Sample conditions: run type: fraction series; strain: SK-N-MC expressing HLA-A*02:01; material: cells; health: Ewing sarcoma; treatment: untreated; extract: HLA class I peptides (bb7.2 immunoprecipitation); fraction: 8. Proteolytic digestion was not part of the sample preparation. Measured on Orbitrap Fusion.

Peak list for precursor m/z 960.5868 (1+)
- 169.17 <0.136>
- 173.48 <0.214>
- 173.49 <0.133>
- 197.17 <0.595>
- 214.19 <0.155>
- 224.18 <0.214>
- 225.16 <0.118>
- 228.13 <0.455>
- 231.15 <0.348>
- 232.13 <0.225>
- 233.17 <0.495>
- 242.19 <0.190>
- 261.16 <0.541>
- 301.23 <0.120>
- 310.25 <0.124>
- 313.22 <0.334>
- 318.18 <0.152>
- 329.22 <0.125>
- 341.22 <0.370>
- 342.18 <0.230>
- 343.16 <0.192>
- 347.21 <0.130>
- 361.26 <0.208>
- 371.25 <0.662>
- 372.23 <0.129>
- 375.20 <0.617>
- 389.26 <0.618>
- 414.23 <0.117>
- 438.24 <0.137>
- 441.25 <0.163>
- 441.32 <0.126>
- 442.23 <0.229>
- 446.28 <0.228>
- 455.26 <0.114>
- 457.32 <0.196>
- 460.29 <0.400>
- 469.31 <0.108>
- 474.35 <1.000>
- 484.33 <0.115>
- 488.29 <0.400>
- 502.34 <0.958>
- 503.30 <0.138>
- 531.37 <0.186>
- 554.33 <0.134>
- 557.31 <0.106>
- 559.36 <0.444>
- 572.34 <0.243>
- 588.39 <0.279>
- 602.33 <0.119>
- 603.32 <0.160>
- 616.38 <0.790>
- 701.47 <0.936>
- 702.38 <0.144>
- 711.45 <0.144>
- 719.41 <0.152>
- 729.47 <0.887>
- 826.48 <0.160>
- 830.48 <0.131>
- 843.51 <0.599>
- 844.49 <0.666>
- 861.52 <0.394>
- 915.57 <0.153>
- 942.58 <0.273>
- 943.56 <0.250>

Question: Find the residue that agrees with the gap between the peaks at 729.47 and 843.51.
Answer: Gap: 114.04 | Match: asparagine (N) | Residue mass: 114.04

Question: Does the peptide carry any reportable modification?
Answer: Nope.

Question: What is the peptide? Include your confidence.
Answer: KLFIGGLNV - near certain

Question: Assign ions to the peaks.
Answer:
- 214.19: a2
- 228.13: int IGG
- 232.13: y2
- 242.19: b2
- 318.18: int FIG
- 341.22: int IGGL
- 342.18: int GGLN
- 361.26: a3
- 375.20: int FIGG
- 389.26: b3
- 442.23: y5-NH3
- 474.35: a4
- 484.33: b4-H2O
- 502.34: b4
- 531.37: a5
- 559.36: b5
- 572.34: y6
- 588.39: a6
- 616.38: b6
- 701.47: a7
- 702.38: y7-NH3
- 711.45: b7-H2O
- 719.41: y7
- 729.47: b7
- 826.48: b8-NH3
- 843.51: b8
- 942.58: prec-H2O
- 943.56: prec-NH3

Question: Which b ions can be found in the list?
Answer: b2, b3, b4, b5, b6, b7 and b8.

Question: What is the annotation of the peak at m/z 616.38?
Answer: For m/z 616.38, the assignment is b6: the first 6 residues (KLFIGG), charge 1+.

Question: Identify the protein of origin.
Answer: Heterogeneous nuclear ribonucleoprotein A0 (HNRNPA0, Q13151), residues 8 to 16.